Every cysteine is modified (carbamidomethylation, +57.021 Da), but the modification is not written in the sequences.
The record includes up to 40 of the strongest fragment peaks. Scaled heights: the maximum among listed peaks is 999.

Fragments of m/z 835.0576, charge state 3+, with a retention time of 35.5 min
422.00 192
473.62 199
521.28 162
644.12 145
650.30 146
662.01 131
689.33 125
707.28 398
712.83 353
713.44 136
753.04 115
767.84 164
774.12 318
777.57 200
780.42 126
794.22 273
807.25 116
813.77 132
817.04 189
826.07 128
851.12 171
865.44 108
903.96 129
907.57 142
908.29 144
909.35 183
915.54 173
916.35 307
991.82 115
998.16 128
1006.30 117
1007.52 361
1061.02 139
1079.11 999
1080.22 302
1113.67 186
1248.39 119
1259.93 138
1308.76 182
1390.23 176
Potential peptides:
- ALGDNM(ox)GVAAYPTIDFGSGEVQM(ox)K	90%
Formula: C107H167N27O38S2
Monoisotopic mass: 2502.1407 Da
Bonds covered: 10 of 23
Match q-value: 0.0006
Protein match: Carbohydrate ABC transporter substrate-binding protein (CUT1 family) (C8U37_104100, A0A2T5INT0)
Position in protein: 273-296
Measured neutral mass: 2502.151 Da
Ions assigned:
- 422.00: y3
- 521.28: y4
- 650.30: y5
- 707.28: y6
- 712.83: y13^2
- 753.04: b15^2
- 774.12: b8
- 794.22: y7
- 851.12: y8
- 865.44: y16^2
- 916.35: b10
- 991.82: b20^2
- 998.16: y9
- 1079.11: b11
- 1080.22: b11 13C

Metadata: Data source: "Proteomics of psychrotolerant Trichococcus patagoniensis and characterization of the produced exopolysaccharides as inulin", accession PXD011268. Sampled organism(s): Trichococcus patagoniensis. Sample conditions: strain: DSM 18806T; material: cells; treatment: growth at 0 °C; extract: French press lysate, in-gel tryptic digest; fraction: gel slice c. Protein digestion was performed with trypsin. Measured on LTQ Orbitrap (CID). Fragment tolerance: 0.5 m/z.